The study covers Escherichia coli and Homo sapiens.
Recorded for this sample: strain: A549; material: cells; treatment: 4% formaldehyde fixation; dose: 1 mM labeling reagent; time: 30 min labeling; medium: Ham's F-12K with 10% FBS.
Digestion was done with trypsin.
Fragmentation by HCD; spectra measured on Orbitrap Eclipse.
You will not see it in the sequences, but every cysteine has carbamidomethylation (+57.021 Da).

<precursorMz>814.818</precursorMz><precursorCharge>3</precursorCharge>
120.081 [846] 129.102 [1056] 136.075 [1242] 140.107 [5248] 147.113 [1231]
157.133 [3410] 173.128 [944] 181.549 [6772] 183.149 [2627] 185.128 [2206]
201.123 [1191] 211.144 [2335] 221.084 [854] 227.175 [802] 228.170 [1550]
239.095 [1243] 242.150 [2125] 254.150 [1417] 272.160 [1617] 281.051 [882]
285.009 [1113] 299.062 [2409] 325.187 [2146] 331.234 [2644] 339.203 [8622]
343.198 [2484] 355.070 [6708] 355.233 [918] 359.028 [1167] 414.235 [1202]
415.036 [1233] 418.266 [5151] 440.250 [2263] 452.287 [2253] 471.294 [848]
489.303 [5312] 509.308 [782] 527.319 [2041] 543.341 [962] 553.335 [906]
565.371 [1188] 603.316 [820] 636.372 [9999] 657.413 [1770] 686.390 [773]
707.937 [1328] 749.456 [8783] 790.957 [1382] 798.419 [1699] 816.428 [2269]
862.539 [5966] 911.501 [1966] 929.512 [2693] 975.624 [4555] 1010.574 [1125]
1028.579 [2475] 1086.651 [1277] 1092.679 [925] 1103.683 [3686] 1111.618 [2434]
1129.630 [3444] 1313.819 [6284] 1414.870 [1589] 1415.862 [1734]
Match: AISAK(prop)GMTLVTPLQLLLFASK(prop)K, 90%
Mods: propionylation on K5 and propionylation on K21
Chemical formula: C114H196N26O30S
Calculated mass: 2441.4331 Da
Bonds covered: 17 of 21
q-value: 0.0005
Species: Homo sapiens
What each peak is: immonium F = 120.08; y1-H2O = 129.10; y1 = 147.11; a2 = 157.13; PL-CO internal = 183.15; b2 = 185.13; y3-NH3++ = 201.12; PL internal = 211.14; LL internal = 227.18; K(prop)G internal = 242.15; b3-H2O = 254.15; b3 = 272.16; b4-H2O = 325.19; y2 = 331.23; PLQ internal = 339.20; b4 = 343.20; LQL internal = 355.23; y3 = 418.27; TPLQ internal = 440.25; PLQL internal = 452.29; y4-H2O = 471.29; y4 = 489.30; b5-H2O = 509.31; b5 = 527.32; y9-H2O++ = 543.34; PLQLL internal = 565.37; y5 = 636.37; y11++ = 657.41; y12++ = 707.94; y6 = 749.46; b15++ = 790.96; b8-H2O = 798.42; b8 = 816.43; y7 = 862.54; b9-H2O = 911.50; b9 = 929.51; y8 = 975.62; b10-H2O = 1010.57; b10 = 1028.58; y9-NH3 = 1086.65; y9 = 1103.68; b11-H2O = 1111.62; b11 = 1129.63; y11 = 1313.82; y12 = 1414.87; y12 isotope = 1415.86